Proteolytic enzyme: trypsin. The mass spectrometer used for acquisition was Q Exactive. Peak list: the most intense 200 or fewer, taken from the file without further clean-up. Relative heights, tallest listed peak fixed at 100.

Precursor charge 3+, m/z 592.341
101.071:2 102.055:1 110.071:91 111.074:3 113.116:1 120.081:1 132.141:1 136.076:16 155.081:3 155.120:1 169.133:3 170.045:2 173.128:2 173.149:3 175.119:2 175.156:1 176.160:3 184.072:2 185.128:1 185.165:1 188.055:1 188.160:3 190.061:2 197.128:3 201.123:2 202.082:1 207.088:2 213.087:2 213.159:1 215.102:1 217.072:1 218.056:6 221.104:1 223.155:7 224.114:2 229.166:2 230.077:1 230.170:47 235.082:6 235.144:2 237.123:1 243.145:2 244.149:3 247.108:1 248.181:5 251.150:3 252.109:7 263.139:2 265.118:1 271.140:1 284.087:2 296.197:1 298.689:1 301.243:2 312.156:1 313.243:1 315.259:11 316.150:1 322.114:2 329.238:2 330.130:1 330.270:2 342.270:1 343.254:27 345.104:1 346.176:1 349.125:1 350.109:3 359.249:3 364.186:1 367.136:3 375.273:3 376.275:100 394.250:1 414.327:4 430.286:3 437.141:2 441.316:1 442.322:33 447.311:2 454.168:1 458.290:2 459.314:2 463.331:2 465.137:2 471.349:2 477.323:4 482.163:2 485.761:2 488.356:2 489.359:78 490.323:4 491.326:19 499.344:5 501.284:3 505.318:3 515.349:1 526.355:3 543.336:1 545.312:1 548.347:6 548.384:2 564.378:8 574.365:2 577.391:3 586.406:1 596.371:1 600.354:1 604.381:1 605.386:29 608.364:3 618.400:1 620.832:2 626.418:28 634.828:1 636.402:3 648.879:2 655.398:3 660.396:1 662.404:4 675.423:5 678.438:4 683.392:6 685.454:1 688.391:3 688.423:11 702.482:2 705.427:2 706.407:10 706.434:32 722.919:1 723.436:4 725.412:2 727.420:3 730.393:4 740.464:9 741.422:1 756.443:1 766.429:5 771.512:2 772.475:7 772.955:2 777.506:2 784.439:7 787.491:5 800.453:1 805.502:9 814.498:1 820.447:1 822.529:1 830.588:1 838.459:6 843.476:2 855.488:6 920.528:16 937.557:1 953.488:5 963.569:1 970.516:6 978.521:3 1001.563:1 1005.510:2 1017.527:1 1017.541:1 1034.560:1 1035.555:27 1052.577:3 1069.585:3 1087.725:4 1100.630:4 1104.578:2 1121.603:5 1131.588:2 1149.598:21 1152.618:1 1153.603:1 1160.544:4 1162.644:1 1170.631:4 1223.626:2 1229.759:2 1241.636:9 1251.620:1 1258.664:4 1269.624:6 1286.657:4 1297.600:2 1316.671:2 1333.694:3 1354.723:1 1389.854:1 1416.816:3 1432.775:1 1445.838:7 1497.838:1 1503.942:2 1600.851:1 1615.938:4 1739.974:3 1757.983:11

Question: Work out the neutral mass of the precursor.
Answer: 1774.001 Da, calculated as (m/z − 1.00728) × 3.

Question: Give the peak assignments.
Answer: y1 +K[+229.1629] (376.275), y2 +I (489.359), y3 +H (626.418), y4 +N (740.464), y5 +D (855.488), y6 +D (970.516), y6++ (485.761), y7 +V (1069.585), y8 +T (1170.631), y9 +Y (1333.694), y10 +V (1432.775), b1 +[+229.1629]-L (343.254), b2 +V (442.322), b3 +Y (605.386), b4 +T (706.434), b5 +V (805.502), b6 +D (920.528), b7 +D (1035.555), b8 +N (1149.598), b9 +H (1286.657), y1-NH3 (359.249), y2-H2O (471.349), y4-NH3 (723.436), y5-NH3 (838.459), y6-NH3 (953.488), y8-H2O (1152.618), y8-NH3 (1153.603), y9-NH3 (1316.671), b4-H2O (688.423), b5-H2O (787.491), b7-H2O (1017.541), b8-H2O (1131.588), b9-NH3 (1269.624), b9-H2O++ (634.828), a1 (315.259), a2 (414.327), a3 (577.391), a4 (678.438), a5 (777.506), a8 (1121.603), a9 (1258.664), TV-CO internal (173.128), TV internal (201.123), DN-CO internal (202.082), VD internal (215.102), HI-CO internal (223.155), NH-CO internal (224.114), DN internal (230.077), VY-CO internal (235.144), YT-CO internal (237.123), YT-H2O internal (247.108), HI internal (251.150), NH internal (252.109), VY internal (263.139), YT internal (265.118), TVD internal (316.150), VDD internal (330.130), DDN internal (345.104), VYT-H2O internal (346.176), VYT internal (364.186), DNH internal (367.136), DDNH internal (482.163), Imm-H (110.071), Imm-Y (136.076), whole tag (230.170), Imm-H M+1 (111.074)

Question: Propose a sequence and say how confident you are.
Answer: [+229.1629]-LVYTVDDNHIK[+229.1629], 99%

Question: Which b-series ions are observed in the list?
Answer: b1, b2, b3, b4, b5, b6, b7, b8 and b9.

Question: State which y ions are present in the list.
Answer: y1, y2, y3, y4, y5, y6, y7, y8, y9 and y10.

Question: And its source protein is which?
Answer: Toxin YoeB (QU38_07770, A0AA40MJA9), residues 70 to 80; it is shared, with other genes numbering 1.

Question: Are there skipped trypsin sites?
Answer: No missed cleavages.